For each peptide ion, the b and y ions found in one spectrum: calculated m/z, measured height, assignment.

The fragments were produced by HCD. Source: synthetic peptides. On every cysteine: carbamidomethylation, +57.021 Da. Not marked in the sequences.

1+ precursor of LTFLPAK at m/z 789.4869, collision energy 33
147.113;150 = y1
215.139;70 = b2
218.150;100 = y2
315.203;999 = y3
362.207;150 = b3
428.287;120 = y4
475.292;30 = b4
572.344;10 = b5
575.355;50 = y5
676.403;30 = y6

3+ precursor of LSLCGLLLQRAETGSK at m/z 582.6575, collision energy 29
147.113;30 = y1
201.123;190 = b2
234.145;20 = y2
291.166;30 = y3
314.207;10 = b3
392.214;80 = y4
438.730;20 = y8^2
474.238;10 = b4
495.272;60 = y9^2
521.257;10 = y5
551.814;100 = y10^2
592.294;10 = y6
608.356;60 = y11^2
636.867;659 = y12^2
716.882;999 = y13^2
748.395;20 = y7
773.424;619 = y14^2
816.941;639 = y15^2
876.453;30 = y8
989.537;40 = y9
1102.621;20 = y10
1272.727;10 = y12

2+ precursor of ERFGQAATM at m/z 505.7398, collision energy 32
150.058;649 = y1
251.106;739 = y2
286.151;90 = b2
309.653;50 = b5^2
345.172;80 = b6^2
431.214;90 = b8^2
441.219;30 = y8^2
490.241;50 = b4
618.299;390 = b5
689.337;719 = b6
760.374;999 = b7
861.421;310 = b8

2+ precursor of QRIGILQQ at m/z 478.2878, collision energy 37
147.076;490 = y1
275.135;30 = y2
285.167;160 = b2
398.251;40 = b3
455.272;320 = b4
568.357;999 = b5
681.441;559 = b6
809.499;190 = b7

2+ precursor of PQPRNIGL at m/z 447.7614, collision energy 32
132.102;40 = y1
189.123;30 = y2
226.119;230 = b2
297.161;30 = b5^2
353.703;20 = b6^2
382.214;10 = b7^2
572.352;20 = y5
669.404;999 = y6
706.399;10 = b6
763.421;30 = b7
797.463;110 = y7

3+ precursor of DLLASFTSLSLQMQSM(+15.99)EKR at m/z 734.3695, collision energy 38
175.119;340 = y1
229.118;999 = b2
303.214;150 = y2
342.202;300 = b3
413.239;40 = b4
432.257;40 = y3
527.244;30 = y8^2
579.292;40 = y4
583.786;30 = y9^2
627.302;50 = y10^2
666.324;120 = y5
683.844;30 = y11^2
727.361;40 = y12^2
777.884;70 = y13^2
794.383;130 = y6
851.419;20 = y14^2
894.935;40 = y15^2
925.423;170 = y7
930.453;30 = y16^2
1053.482;170 = y8
1166.566;80 = y9
1253.598;150 = y10
1366.682;30 = y11
1453.714;10 = y12

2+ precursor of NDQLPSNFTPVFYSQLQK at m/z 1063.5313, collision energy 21
147.113;20 = y1
230.077;30 = b2
275.171;40 = y2
358.136;719 = b3
388.255;40 = y3
471.220;809 = b4
516.314;20 = y4
568.273;30 = b5
603.346;120 = y5
655.305;10 = b6
766.409;90 = y6
769.348;20 = b7
828.425;599 = y14^2
884.967;180 = y15^2
913.478;130 = y7
916.416;120 = b8
948.996;60 = y16^2
1006.510;20 = y17^2
1017.464;150 = b9
1109.599;460 = y9
1210.647;220 = y10
1213.585;50 = b11
1357.715;100 = y11
1360.653;30 = b12
1471.758;30 = y12
1523.717;30 = b13
1558.790;30 = y13
1610.749;10 = b14
1655.843;999 = y14
1768.927;50 = y15
1851.891;10 = b16

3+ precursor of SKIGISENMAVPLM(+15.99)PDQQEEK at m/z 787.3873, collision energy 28
147.113;50 = y1
216.134;50 = b2
276.155;40 = y2
405.198;30 = y3
437.201;100 = y7^2
499.324;60 = b5
510.719;110 = y8^2
516.263;40 = b10^2
615.787;959 = y10^2
661.315;100 = y5
665.321;60 = y11^2
715.398;30 = b7
744.383;30 = b14^2
776.342;50 = y6
829.441;70 = b8
873.395;999 = y7
960.482;80 = b9
1020.430;270 = y8
1031.519;300 = b10
1107.525;30 = b20^2
1130.587;569 = b11
1133.514;70 = y9
1230.567;559 = y10
1329.635;20 = y11
1340.724;40 = b13